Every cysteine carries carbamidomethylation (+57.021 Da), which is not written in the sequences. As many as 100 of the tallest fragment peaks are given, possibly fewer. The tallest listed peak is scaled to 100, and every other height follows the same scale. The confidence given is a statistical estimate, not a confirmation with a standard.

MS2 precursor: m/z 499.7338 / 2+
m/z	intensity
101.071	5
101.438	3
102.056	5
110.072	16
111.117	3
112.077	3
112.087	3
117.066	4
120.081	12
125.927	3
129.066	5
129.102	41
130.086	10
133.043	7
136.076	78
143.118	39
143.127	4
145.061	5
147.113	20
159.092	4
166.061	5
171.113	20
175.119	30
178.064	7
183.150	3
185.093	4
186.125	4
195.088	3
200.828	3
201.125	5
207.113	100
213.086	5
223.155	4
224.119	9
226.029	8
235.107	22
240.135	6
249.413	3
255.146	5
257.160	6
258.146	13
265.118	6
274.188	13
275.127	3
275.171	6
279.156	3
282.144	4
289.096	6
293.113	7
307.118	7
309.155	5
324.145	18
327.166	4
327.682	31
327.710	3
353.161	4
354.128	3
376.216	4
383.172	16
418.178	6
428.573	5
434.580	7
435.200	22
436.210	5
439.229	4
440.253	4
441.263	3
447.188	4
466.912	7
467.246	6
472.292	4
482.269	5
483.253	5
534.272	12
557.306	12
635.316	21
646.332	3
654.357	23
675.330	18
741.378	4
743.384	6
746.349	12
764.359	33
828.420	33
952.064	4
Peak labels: 147.113 is y1 +K | 275.171 is y2 +Q | 435.200 is y3 +C | 534.272 is y4 +V | 635.316 is y5 +T | 764.359 is y6 +E | 235.107 is b2 +AY | 129.102 is y1-H2O | 130.086 is y1-NH3 | 257.160 is y2-H2O | 258.146 is y2-NH3 | 418.178 is y3-NH3 | 309.155 is y5-H2O(2+) | 746.349 is y6-H2O | 447.188 is b4-H2O | 207.113 is a2 | 101.071 is imm. Q | 102.056 is imm. E | 133.043 is imm. C(cam) | 136.076 is imm. Y
Possible sequences:
1. AYETVCQK (99%)
PTMs: only the fixed ones
Chemical formula: C42H67N11O15S
Theoretical neutral mass: 997.4539 Da
Error: -0.8 ppm
Explained intensity: 45%
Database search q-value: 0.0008
Protein: E3 ubiquitin-protein ligase RNF213 (Rnf213, E9Q555)
Location: 2899-2906
Organism: Mus musculus
Observed mass: 997.453 Da

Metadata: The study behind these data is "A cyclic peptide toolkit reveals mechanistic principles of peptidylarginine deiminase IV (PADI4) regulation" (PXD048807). Source species: Mus musculus. Sample details: strain: E14 mouse embryonic stem cells; material: cell lysate; genotype: stable expression of human PADI4; extract: cyclic peptide pull-down. Enzyme used for proteolysis: trypsin. Instrument used: Q Exactive. Fragmentation used: HCD.